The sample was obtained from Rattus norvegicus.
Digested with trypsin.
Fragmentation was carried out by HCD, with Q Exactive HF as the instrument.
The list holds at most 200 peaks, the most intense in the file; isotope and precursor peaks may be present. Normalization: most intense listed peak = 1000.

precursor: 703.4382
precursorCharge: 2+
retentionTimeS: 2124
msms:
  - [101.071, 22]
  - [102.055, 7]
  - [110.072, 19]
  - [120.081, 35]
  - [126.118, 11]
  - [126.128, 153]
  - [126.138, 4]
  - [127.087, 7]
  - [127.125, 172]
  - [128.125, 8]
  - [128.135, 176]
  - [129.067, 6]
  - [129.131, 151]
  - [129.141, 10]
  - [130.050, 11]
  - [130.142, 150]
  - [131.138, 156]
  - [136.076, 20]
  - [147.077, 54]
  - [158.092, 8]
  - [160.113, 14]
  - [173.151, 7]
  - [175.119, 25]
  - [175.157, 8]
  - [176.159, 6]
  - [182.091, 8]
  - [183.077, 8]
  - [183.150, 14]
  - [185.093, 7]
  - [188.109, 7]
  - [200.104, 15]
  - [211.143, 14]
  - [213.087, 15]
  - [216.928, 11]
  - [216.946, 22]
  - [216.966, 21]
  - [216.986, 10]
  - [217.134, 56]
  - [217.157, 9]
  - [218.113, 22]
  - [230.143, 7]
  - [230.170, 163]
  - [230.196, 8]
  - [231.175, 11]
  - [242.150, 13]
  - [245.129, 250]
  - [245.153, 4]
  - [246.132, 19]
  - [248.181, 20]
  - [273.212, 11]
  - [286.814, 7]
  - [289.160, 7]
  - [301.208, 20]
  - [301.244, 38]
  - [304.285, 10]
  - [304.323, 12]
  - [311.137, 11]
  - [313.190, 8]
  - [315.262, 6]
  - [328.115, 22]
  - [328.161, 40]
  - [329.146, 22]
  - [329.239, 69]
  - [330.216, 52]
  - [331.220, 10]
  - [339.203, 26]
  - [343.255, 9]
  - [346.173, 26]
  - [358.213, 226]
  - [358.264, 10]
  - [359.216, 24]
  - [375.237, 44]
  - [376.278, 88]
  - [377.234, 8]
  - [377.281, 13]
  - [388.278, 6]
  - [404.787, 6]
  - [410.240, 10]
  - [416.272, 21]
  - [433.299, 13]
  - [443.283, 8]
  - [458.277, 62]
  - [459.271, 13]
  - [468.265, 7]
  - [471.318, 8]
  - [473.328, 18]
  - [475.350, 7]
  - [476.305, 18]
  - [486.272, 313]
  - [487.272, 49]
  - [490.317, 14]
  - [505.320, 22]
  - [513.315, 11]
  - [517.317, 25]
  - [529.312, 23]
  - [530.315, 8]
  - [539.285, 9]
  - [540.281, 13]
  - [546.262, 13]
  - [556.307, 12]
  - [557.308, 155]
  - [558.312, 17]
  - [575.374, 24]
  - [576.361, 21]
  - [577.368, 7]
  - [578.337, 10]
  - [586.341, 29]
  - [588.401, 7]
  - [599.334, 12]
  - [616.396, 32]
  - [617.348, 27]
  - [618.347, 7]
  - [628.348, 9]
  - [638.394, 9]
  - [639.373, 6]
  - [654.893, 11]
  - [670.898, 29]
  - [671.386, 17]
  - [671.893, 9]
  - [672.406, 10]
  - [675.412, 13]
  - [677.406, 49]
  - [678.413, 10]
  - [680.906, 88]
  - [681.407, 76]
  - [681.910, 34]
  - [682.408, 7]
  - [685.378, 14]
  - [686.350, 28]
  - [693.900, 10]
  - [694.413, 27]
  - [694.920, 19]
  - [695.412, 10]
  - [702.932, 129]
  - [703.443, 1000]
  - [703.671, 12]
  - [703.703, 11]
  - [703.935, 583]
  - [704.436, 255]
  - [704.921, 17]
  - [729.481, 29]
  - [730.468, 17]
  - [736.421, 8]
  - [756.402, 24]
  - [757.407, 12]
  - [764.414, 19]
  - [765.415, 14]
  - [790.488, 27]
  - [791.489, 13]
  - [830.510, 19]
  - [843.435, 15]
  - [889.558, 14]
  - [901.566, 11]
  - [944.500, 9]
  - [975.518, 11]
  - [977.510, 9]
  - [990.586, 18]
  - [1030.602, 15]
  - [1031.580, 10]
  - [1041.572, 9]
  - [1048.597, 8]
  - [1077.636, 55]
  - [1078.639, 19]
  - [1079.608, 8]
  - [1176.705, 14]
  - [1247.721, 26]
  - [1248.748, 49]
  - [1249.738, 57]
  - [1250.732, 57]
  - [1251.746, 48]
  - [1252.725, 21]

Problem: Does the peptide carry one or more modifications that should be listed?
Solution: Yes, namely a TMT 6/10/11-plex tag on the N-terminus, deamidation on Q8 and a TMT 6/10/11-plex tag on K9.

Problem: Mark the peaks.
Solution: p^2 703.443, reporter ion 128.135, reporter ion 127.125, tag ion 230.170, reporter ion 131.138, reporter ion 126.128, reporter ion 129.131, reporter ion 130.142, y1 376.278, b1 329.239, y8 1077.636, y4 677.406, a1 301.244, b4 616.396, b5 729.481, y5 790.488, y4^2 339.203, b3 517.317, y2 505.320, b2 416.272, y3 576.361, y8 iso1 1078.639, b6 830.510, b8 1030.602, y6 889.558, y5 iso1 791.489, y1 iso1 377.281, reporter ion 126.118, b7 901.566, tag ion iso1 231.175, reporter ion 129.141, y4 iso1 678.413, y1-18 358.264, reporter ion 128.125, y3 iso1 577.368, a2 388.278

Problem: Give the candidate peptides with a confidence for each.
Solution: (tmt)-VSTVLTAQ(deam)K(tmt)
Conf.: 99%
Other contenders: nothing close

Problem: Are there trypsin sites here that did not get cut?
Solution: There are none.